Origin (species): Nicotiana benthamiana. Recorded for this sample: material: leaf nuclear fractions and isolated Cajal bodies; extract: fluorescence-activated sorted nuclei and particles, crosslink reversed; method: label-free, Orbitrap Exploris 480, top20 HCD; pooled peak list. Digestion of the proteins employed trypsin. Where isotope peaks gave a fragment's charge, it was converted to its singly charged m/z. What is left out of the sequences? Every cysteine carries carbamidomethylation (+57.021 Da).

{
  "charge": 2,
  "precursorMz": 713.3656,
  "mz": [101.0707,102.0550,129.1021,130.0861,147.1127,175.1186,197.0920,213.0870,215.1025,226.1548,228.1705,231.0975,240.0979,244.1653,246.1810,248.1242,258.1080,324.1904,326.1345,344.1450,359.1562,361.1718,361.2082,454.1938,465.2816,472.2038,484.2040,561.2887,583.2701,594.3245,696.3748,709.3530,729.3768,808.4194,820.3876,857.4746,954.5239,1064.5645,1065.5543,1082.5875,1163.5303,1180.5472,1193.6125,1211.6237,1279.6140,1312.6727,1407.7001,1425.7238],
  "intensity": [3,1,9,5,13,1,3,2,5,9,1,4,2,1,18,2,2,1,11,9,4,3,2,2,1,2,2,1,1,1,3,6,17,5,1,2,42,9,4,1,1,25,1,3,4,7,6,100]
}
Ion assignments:
imm. Q 101.0707
imm. E 102.0550
y1-H2O 129.1021
y1-NH3 130.0861
y1 147.1127
b2-H2O 197.0920
int TE-H2O 213.0870
b2 215.1025
int PK 226.1548
y2-H2O 228.1705
int TE 231.0975
int EQ-H2O 240.0979
y2 246.1810
int EQ 258.1080
b3-H2O 326.1345
b3 344.1450
int TEQ 359.1562
y3 361.2082
b4-H2O 454.1938
int PKPAA 465.2816
b4 472.2038
int PAAED 484.2040
y5 561.2887
int PAAEDV 583.2701
int PKPAAE 594.3245
y7 729.3768
y8 857.4746
y9 954.5239
y10-H2O 1064.5645
y10-NH3 1065.5543
y10 1082.5875
b11-NH3 1163.5303
b11 1180.5472
y11-H2O 1193.6125
y11 1211.6237
b12 1279.6140
y12 1312.6727
precursor 1425.7238
Proposed peptides:
* (+42.01)-ATEQPKPAAEDVK, probability 99%
Mods: acetylation on the N-terminus | Error: +1.3 ppm | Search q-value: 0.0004 | From protein: 26S proteasome complex subunit SEM1 (LOC104226646, A0A1U7WQL9) | Residues whose order the peaks leave open: P7-A8, A9-E10